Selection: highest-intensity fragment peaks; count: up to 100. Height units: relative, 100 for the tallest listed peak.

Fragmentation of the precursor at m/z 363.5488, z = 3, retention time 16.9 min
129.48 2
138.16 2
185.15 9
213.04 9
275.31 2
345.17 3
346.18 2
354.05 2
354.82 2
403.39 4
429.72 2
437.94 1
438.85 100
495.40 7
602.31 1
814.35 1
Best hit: VIAGGTLSDKK 99%
Mods: none; Elemental formula: C47H85N13O16; Theoretical neutral mass: 1087.6237 Da; Precursor mass error: +0.8 ppm; Share of listed intensity explained: 88%; Neutral mass: 1087.625 Da
Peak annotations: 185.15 a2, 213.04 b2, 403.39 y8++, 429.72 y9-H2O++, 438.85 y9++, 495.40 y10++, 814.35 b9

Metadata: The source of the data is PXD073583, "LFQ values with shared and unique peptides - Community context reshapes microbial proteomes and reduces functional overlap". Experimental condition: medium: YCFA medium. Enzyme: trypsin. Frag. method: CID. MS2 resolution: low (0.5 m/z tolerance).